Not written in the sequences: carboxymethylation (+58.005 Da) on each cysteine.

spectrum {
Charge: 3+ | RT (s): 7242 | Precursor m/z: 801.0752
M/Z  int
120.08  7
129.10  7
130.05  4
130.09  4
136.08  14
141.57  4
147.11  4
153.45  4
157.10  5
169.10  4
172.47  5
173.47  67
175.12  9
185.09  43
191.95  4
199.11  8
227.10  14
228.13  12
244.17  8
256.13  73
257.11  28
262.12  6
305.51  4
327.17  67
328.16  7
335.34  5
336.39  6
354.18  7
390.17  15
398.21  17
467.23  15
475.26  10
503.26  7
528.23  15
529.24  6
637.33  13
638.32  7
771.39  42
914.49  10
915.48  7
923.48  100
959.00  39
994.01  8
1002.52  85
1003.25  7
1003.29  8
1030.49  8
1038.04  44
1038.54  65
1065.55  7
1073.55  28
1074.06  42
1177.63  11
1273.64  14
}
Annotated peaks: 175.12 y1 +R, 1177.63 y9, 923.48 y15(2+), 959.00 y16(2+) +A, 1002.52 y17(2+) +S, 1038.04 y18(2+) +A, 1073.55 y19(2+) +A, 185.09 b2 +[+42.0106]-AA, 256.13 b3 +A, 327.17 b4 +A, 398.21 b5 +A, 638.32 y10-17(2+), 994.01 y17-17(2+), 467.23 b6-18, 157.10 a2, 228.13 a3, 169.10 internal AP, 354.18 internal PQQ, 120.08 Imm-F, 1038.54 y18(2+)+i, 1074.06 y19(2+)+i
Proposed peptide: [+42.0106]-AAAAASAPQQLSDEELFSQLRR (90%)
Matched intensity: 65% | Cleavages seen: 8 of 21 | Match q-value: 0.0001 | Precursor neutral mass: 2400.204 Da | Stretches of unproven order: A1-A2, P8-D13, E14-R21

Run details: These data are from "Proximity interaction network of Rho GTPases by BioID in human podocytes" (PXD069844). The sample was sourced from Homo sapiens. Sample conditions: material: immortalized podocytes, streptavidin pulldown; treatment: BioID bait Rac1; genotype: nucleotide-free mutant. Proteins were subjected to digestion with trypsin. Instrument for these spectra: Orbitrap Fusion.